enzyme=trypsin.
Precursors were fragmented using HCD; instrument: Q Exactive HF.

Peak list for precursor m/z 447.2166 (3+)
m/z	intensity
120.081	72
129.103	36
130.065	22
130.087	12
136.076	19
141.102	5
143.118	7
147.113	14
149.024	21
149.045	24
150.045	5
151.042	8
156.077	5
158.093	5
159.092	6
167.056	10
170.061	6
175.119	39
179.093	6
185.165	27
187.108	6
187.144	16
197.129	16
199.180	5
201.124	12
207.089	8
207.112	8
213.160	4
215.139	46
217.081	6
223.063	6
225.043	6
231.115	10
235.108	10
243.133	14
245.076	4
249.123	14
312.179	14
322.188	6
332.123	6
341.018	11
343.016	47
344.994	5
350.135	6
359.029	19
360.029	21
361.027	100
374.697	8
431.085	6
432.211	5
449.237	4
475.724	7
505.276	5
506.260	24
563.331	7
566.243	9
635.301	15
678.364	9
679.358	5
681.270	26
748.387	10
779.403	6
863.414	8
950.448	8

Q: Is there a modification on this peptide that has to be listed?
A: No, none.

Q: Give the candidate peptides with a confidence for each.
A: IEFSDLEGHHR, secure, 99%

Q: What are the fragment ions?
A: {"120.081": "imm F", "158.093": "y1-NH3", "175.119": "y1", "215.139": "a2", "243.133": "b2", "312.179": "y2", "332.123": "internal-FSD-H2O", "350.135": "internal-FSD", "374.697": "y6 2+", "432.211": "y7 2+", "449.237": "y3", "475.724": "y8 2+", "506.260": "y4", "635.301": "y5", "748.387": "y6", "863.414": "y7", "950.448": "y8"}

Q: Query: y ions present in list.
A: y1, y2, y3, y4, y5, y6, y7 and y8.

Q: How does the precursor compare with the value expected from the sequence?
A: The mass error is -2.8 ppm, as the calculated m/z is 447.2178.

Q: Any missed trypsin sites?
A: Missed sites: 0.

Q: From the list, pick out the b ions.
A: b2.